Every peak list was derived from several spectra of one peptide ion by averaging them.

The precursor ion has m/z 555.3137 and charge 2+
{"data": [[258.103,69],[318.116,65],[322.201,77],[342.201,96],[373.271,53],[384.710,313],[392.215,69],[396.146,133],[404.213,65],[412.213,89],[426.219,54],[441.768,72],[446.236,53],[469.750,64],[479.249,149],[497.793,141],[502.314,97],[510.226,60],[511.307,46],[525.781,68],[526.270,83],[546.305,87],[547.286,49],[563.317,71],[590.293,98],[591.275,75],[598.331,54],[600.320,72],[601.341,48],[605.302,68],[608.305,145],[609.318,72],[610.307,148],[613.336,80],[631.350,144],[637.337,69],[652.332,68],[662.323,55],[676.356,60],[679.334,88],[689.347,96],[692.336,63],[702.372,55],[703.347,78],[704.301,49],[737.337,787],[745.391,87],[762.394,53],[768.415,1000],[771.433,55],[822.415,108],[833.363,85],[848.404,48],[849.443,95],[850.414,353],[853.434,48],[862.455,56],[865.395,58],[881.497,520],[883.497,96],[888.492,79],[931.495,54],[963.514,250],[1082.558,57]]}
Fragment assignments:
- b3+, 342.201
- y3+, 373.271
- y6++, 384.710
- int(HEE), 396.146
- b4+, 479.249
- y8++, 497.793
- y4+, 502.314
- p-H2O++, 546.305
- b5-H2O+, 590.293
- b5+, 608.305
- b5+ isotope, 609.318
- y5-H2O+, 613.336
- y5+, 631.350
- b6+, 737.337
- y6+, 768.415
- a7+, 822.415
- b7+, 850.414
- y7+, 881.497
- b8+, 963.514
Call: DLLHEELLK, 99%
Mods: none | Formula: C50H84N12O16 | Theoretical neutral mass: 1108.6128 Da | Matched intensity: 60% | Backbone bonds with an ion: 8 of 8 | Order not shown by the fragments: none

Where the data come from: Species: Zea mays. The spectra were recorded with CID fragmentation.